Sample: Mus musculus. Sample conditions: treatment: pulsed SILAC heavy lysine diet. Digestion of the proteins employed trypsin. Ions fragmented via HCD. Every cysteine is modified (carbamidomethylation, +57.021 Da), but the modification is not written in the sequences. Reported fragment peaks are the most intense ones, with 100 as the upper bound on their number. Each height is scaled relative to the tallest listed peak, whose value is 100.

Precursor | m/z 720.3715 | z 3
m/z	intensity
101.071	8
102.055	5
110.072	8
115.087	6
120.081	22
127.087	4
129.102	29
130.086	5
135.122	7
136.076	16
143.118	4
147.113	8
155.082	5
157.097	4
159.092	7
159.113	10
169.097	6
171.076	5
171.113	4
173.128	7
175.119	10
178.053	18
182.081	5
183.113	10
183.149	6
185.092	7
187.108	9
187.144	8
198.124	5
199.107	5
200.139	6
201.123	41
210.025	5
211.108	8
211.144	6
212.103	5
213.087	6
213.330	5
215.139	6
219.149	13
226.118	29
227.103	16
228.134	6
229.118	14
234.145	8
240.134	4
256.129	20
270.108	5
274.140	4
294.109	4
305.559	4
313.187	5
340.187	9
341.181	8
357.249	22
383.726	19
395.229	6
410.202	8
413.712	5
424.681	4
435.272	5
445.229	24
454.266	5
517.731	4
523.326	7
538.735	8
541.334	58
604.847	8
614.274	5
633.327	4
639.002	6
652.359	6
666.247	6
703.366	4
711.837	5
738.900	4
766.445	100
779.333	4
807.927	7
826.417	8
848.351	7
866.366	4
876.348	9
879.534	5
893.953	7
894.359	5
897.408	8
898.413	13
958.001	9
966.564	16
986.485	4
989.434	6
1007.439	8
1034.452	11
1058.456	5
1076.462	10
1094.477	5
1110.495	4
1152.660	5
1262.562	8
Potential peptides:
1. EVPDHDNSLSVSIPQPSPLK - 99%
Chemical formula: C94H151N25O33 | Error: +1.0 ppm | Matched intensity: 47% | Protein: Aggrecan core protein (Acan, Q61282) | Residues: 21-40 | Taxon: Mus musculus | Neutral mass: 2158.093 Da | Residues the ladder does not order: E1-V2, P3-S8, P14-Q15, P16-S17, P18-L19
Interpreted peaks:
  147.113 y1
  357.249 y3
  541.334 y5
  766.445 y7
  383.726 y7++
  879.534 y8
  966.564 y9
  1152.660 y11
  229.118 b2
  894.359 b8
  1007.439 b9
  1094.477 b10
  129.102 y1-H2O
  130.086 y1-NH3
  523.326 y5-H2O
  211.108 b2-H2O
  876.348 b8-H2O
  989.434 b9-H2O
  1076.462 b10-H2O
  538.735 b10-H2O++
  1262.562 b12-H2O
  102.055 a1
  201.123 a2
  866.366 a8
  256.129 int(SVS-H2O)
  274.140 int(SVS)
  395.229 int(PSPL)
  410.202 int(PQPS)
  666.247 int(PDHDNS)
  101.071 immonium Q
  110.072 immonium H